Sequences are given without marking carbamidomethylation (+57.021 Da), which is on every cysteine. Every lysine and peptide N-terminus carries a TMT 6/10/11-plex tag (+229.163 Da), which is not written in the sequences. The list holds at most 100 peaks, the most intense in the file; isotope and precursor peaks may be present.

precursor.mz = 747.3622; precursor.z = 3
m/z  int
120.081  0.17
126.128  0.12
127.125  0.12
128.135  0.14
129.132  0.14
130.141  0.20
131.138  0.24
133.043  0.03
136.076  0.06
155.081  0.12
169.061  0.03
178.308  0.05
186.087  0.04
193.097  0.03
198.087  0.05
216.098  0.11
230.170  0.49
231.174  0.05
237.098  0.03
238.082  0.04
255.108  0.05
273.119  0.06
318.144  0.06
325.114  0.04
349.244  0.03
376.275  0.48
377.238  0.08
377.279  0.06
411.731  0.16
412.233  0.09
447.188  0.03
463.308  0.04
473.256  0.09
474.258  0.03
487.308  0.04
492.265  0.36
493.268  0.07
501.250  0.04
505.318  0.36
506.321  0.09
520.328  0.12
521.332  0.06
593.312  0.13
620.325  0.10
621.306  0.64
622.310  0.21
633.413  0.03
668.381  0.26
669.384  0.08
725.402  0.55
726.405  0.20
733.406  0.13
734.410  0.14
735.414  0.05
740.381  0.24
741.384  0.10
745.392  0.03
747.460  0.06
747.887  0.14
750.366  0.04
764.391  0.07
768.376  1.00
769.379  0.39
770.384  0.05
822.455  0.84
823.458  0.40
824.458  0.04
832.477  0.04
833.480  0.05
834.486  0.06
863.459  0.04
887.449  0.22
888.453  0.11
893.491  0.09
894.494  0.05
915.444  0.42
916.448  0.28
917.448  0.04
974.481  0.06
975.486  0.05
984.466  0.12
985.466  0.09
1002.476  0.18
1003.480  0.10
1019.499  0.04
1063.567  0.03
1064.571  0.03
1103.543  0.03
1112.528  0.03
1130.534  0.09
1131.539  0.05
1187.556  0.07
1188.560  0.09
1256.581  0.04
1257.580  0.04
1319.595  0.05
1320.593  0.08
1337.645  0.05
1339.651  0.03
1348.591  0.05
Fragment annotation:
m/z 376.275: y1
m/z 505.318: y2
m/z 668.381: y3
m/z 725.402: y4
m/z 822.455: y5
m/z 411.731: y5++
m/z 893.491: y6
m/z 377.238: b1
m/z 492.265: b2
m/z 621.306: b3
m/z 768.376: b4
m/z 915.444: b5
m/z 1002.476: b6
m/z 1130.534: b7
m/z 1187.556: b8
m/z 487.308: y2-H2O
m/z 750.366: b4-H2O
m/z 984.466: b6-H2O
m/z 1112.528: b7-H2O
m/z 349.244: a1
m/z 593.312: a3
m/z 740.381: a4
m/z 887.449: a5
m/z 974.481: a6
m/z 155.081: internal PG
m/z 186.087: internal QG
m/z 198.087: internal SQ-H2O
m/z 216.098: internal SQ
m/z 255.108: internal SQG-H2O
m/z 273.119: internal SQG
m/z 318.144: internal PGY
m/z 447.188: internal PGYE
m/z 120.081: imm F
m/z 133.043: imm C(cam)
m/z 136.076: imm Y
m/z 230.170: cleaved tag
m/z 126.128: reporter ion
m/z 127.125: reporter ion
m/z 128.135: reporter ion
m/z 129.132: reporter ion
m/z 130.141: reporter ion
m/z 131.138: reporter ion
m/z 231.174: cleaved tag isotope
m/z 377.279: y1 isotope
m/z 412.233: y5++ isotope
m/z 493.268: b2 isotope
m/z 506.321: y2 isotope
m/z 622.310: b3 isotope
m/z 669.384: y3 isotope
m/z 726.405: y4 isotope
m/z 741.384: a4 isotope
m/z 769.379: b4 isotope
m/z 770.384: b4 2nd isotope
m/z 823.458: y5 isotope
m/z 824.458: y5 2nd isotope
m/z 888.453: a5 isotope
m/z 894.494: y6 isotope
m/z 916.448: b5 isotope
m/z 917.448: b5 2nd isotope
m/z 975.486: a6 isotope
m/z 985.466: b6-H2O isotope
m/z 1003.480: b6 isotope
m/z 1131.539: b7 isotope
m/z 1188.560: b8 isotope
Ranking:
#1 FDEFFSQGCAPGYEK, 99%
Theoretical neutral mass: 2239.0662 Da
Mass error: -0.6 ppm
Intensity explained: 85%
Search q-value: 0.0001
Another precursor seems to contribute: GADFLVTEVENGGSLGSK [z=3] - y2 463.308, b3 473.256, y3 520.328, b4 620.325, y4 633.413, b5 733.406, b6 832.477, y7 834.486

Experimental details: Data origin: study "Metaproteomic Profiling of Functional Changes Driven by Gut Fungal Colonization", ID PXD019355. The sample is from Mus musculus. Recorded for this sample: material: jejunal tissue. Peptides were generated by digestion with trypsin. The instrument in this experiment was Orbitrap Fusion Lumos; ions were fragmented by HCD.